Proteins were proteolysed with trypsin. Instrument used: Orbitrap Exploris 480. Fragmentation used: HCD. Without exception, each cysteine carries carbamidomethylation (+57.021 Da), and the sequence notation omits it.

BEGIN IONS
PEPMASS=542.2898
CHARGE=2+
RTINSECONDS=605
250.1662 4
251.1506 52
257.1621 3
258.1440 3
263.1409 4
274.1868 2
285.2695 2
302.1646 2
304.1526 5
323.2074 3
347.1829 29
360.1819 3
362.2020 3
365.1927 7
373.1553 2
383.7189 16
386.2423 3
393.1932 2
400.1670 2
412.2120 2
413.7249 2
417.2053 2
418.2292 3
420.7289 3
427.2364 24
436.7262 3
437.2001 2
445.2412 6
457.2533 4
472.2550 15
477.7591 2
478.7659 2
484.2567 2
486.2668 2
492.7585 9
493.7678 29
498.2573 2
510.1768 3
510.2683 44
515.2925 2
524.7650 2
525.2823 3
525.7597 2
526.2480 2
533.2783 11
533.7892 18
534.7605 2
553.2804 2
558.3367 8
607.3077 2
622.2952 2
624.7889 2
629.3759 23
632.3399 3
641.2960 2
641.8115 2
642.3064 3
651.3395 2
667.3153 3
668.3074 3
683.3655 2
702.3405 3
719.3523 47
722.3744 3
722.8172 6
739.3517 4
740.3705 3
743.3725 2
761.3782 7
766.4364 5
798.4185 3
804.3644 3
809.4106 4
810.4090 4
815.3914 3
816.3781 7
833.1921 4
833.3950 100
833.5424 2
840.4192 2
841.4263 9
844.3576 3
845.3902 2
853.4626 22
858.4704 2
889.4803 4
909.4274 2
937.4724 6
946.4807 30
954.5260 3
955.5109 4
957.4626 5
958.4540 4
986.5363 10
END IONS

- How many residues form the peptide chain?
  10 residues.

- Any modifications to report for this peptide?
  No, there is none to report.

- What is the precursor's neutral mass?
  1082.565 Da = 2 × (m/z − 1.00728).

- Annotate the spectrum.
  257.1621: y2-H2O
258.1440: y2-NH3
323.2074: b3
362.2020: y3
436.7262: y8-NH3++
445.2412: y8++
493.7678: y9++
533.2783: parent-H2O++
533.7892: parent-NH3++
632.3399: y6
651.3395: b6
722.3744: b7
743.3725: y7-H2O
761.3782: y7
809.4106: b8
889.4803: y8
937.4724: b9
986.5363: y9

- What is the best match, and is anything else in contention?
  PPKEAQASQK
Reliability: highly likely
Probable co-eluting peptide: HINPQTSMR (2+), giving b2 251.1506, b3 365.1927, y3 393.1932, y5 622.2952, y6 719.3523, y7 833.3950, b8 909.4274, y8 946.4807